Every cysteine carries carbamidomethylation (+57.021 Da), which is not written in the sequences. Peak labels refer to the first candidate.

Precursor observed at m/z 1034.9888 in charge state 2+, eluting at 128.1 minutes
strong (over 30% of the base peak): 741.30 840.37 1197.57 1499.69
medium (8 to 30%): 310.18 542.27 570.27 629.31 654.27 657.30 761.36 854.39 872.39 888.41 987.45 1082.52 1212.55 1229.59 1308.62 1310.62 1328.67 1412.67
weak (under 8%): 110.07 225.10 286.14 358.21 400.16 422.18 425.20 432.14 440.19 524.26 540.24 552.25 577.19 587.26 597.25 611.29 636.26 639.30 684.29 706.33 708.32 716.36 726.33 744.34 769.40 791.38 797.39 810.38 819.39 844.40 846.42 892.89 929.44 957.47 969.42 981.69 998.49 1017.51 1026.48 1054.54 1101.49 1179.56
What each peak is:
  310.18 y2
  425.20 y3
  540.24 y4
  597.25 y5
  654.27 y6
  741.30 y7
  840.37 y8
  987.45 y9
  1197.57 y11
  1412.67 y13
  1499.69 y14
  286.14 b3
  570.27 b5
  657.30 b6
  744.34 b7
  872.39 b8
  1082.52 b10
  1229.59 b11
  1328.67 b12
  636.26 y6-H2O
  969.42 y9-H2O
  1179.56 y11-H2O
  1308.62 y12-NH3
  810.38 y15-NH3²⁺
  552.25 b5-H2O
  726.33 b7-H2O
  854.39 b8-H2O
  1212.55 b11-NH3
  542.27 a5
  629.31 a6
  844.40 a8
  1054.54 a10
  1026.48 p-NH3²⁺
  225.10 internal HS
  358.21 internal PLF
  400.16 internal DFH
  440.19 internal HSSQ
  110.07 H immonium
Likeliest peptide: GIDFHSSQPLFVSGGDDYK, probability 0.99
PTMs: none | Formula: C93H133N23O31 | Mass error: +4.5 ppm | Intensity explained: 83% | Bonds covered: 13 of 18 | From protein: Coatomer alpha subunit, putative (BN1205_090650, B9QK32) | Order not shown by the fragments: G1-D3, F4-H5, P9-L10, Y18-K19

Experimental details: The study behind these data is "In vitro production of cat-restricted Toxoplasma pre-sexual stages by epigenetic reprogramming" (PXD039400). The study covers Homo sapiens and Toxoplasma gondii RH. Enzyme: trypsin. The instrument was Q Exactive HF.